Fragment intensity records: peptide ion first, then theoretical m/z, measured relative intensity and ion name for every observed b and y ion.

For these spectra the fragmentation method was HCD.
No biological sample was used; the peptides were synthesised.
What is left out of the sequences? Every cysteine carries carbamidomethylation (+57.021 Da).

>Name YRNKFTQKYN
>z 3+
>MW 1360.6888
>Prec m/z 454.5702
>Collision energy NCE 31
Peak m/z	Int.	Annotation
133.06	862	y1
281.66	110	b4++
296.12	205	y2
320.17	164	b2
327.17	82	y5++
355.19	903	b5++
405.72	178	b6++
424.22	424	y3
434.21	301	b3
469.75	123	b7++
533.79	712	b8++
552.28	301	y4
562.31	999	b4
615.32	465	b9++
653.33	561	y5
709.38	164	b5
800.39	123	y6
810.43	82	b6
938.48	110	b7

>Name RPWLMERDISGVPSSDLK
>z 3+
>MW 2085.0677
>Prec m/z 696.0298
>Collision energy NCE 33
Peak m/z	Int.	Annotation
147.11	310	y1
254.16	20	b2
260.20	320	y2
375.22	30	y3
462.26	20	y4
485.26	20	b7++
542.77	100	b8++
549.29	10	y5
553.32	20	b4
599.31	10	b9++
637.34	20	y12++
642.83	10	b10++
646.34	110	y6
671.34	130	b11++
684.36	30	b5
720.87	250	b12++
769.40	20	b13++
812.92	30	b14++
813.41	70	b6
856.43	40	b15++
889.46	30	y9
913.95	999	b16++
965.49	30	y17++
970.49	60	b17++

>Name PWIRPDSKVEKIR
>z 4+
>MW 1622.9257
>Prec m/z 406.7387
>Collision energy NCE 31
Peak m/z	Int.	Annotation
175.12	200	y1
284.14	729	b2
288.20	30	y2
322.71	30	y5++
397.22	320	b3
409.91	460	y10+++
416.30	40	y3
430.27	100	y7++
447.61	60	y11+++
536.31	40	y9++
545.34	100	y4
614.36	999	y10++
644.41	80	y5
670.90	50	y11++

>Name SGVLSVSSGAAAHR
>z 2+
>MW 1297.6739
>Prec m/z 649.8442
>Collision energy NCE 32
Peak m/z	Int.	Annotation
145.06	10	b2
175.12	80	y1
244.13	529	b3
312.18	60	y2
357.21	80	b4
378.69	30	y8++
383.21	50	y3
428.23	30	y9++
444.25	70	b5
454.25	60	y4
471.74	50	y10++
525.29	90	y5
528.28	90	y11++
543.31	10	b6
582.31	190	y6
669.34	270	y7
756.37	999	y8
855.44	380	y9
942.48	709	y10
1055.56	180	y11

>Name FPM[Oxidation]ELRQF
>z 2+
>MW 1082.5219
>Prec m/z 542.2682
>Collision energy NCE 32
Peak m/z	Int.	Annotation
166.09	40	y1
245.13	50	b2
294.14	10	y2
395.70	30	b6++
420.21	30	y6++
450.25	60	y3
459.73	50	b7++
468.73	999	y7++
563.33	160	y4
692.37	300	y5
790.39	10	b6
839.41	330	y6
936.46	90	y7

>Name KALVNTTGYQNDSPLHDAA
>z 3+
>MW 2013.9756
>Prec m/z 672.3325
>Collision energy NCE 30
Peak m/z	Int.	Annotation
200.14	80	b2
312.16	107	y6++
313.22	133	b3
412.29	400	b4
413.18	559	y4
526.26	93	y5
526.33	107	b5
623.31	759	y6
627.38	133	b6
653.33	93	b12++
710.35	506	y7
728.43	253	b7
785.45	999	b8
825.37	253	y8
927.95	67	b17++
939.42	519	y9
948.51	586	b9
1067.48	107	y10
1076.57	186	b10

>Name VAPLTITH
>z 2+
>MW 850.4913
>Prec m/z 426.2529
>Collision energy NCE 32
Peak m/z	Int.	Annotation
156.08	819	y1
171.11	320	b2
257.12	919	y2
268.17	30	b3
341.20	999	y6++
370.21	210	y3
376.72	40	y7++
381.25	30	b4
471.26	989	y4
584.34	639	y5
681.39	340	y6
752.43	40	y7

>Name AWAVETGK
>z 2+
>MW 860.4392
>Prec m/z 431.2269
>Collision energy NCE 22
Peak m/z	Int.	Annotation
258.12	420	b2
305.18	30	y3
329.16	50	b3
395.71	90	y7++
434.22	50	y4
533.29	150	y5
604.33	999	y6
790.41	30	y7

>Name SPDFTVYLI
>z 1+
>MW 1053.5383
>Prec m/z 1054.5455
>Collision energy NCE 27
Peak m/z	Int.	Annotation
185.09	61	b2
245.19	46	y2
300.12	307	b3
408.25	46	y3
447.19	430	b4
548.24	661	b5
647.30	999	b6
810.37	845	b7
923.45	599	b8

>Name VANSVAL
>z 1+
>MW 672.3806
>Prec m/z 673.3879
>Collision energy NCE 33
Peak m/z	Int.	Annotation
171.11	426	b2
203.14	130	y2
285.16	444	b3
372.19	999	b4
471.26	259	b5
542.29	74	b6

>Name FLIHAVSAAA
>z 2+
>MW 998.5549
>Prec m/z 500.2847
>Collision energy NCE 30
Peak m/z	Int.	Annotation
161.09	999	y2
232.13	40	y3
261.16	120	b2
319.16	30	y4
341.21	50	b6++
384.72	100	b7++
420.24	120	b8++
511.30	230	b4
582.34	559	b5
681.41	569	b6
739.41	100	y8
768.44	450	b7
839.48	669	b8
852.49	40	y9
910.51	250	b9

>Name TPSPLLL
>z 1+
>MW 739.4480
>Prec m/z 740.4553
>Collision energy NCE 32
Peak m/z	Int.	Annotation
199.11	509	b2
245.19	390	y2
286.14	350	b3
383.19	170	b4
455.32	999	y4
496.28	639	b5
542.35	250	y5
609.36	549	b6
639.41	180	y6

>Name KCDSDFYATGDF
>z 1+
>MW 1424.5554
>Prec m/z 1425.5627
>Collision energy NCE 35
Peak m/z	Int.	Annotation
166.09	50	y1
281.11	60	y2
289.13	210	b2
404.16	400	b3
439.18	100	y4
491.19	220	b4
510.22	50	y5
606.22	999	b5
673.28	40	y6
753.29	649	b6
916.35	669	b7
987.39	450	b8
1088.44	190	b9
1145.46	60	b10
1260.48	210	b11